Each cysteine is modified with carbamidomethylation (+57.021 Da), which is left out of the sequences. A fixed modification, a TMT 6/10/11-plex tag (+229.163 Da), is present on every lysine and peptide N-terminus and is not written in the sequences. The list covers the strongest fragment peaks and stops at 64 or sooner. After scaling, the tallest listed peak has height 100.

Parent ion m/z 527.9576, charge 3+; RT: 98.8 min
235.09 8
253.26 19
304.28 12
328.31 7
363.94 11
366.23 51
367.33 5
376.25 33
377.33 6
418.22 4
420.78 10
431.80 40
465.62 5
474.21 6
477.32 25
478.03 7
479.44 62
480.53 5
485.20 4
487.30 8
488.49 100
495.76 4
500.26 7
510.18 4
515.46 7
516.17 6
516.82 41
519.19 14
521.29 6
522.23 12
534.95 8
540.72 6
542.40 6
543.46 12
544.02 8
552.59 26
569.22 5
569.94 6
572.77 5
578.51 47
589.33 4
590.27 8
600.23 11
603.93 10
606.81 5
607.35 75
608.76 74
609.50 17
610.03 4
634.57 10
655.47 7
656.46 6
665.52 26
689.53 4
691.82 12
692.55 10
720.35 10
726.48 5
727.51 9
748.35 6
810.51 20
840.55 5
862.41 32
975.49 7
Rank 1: AADFNNLQILPH - 99%
Calculated mass: 1580.8514 Da
Share of listed intensity explained: 58%
Precursor neutral mass: 1580.851 Da
Marked peaks:
m/z 488.49: b7++
m/z 607.35: y5+
m/z 608.76: b9++
m/z 479.44: y4+
m/z 366.23: y3+
m/z 431.80: b6++
m/z 862.41: b6+
m/z 665.52: b10++
m/z 552.59: b8++
m/z 253.26: y2+
m/z 543.46: b8-H2O++
m/z 522.23: precursor-H2O+++
m/z 304.28: y5++
m/z 634.57: b4+
m/z 720.35: y6+ or a5+
m/z 235.09: y2-H2O+
m/z 487.30: b3+
m/z 975.49: b7+
m/z 748.35: b5+
m/z 480.53: y4+ iso1
m/z 367.33: y3+ iso1

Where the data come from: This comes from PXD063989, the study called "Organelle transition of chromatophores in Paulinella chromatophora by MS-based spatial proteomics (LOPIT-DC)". The biological source of the sample is Paulinella chromatophora. Sample conditions: material: cells; channels: 10 differential centrifugation fractions plus whole cell lysate. Digest: trypsin. Recorded with CID fragmentation (instrument: Orbitrap Fusion Lumos). The fragment scans are low resolution (about ±0.5 m/z).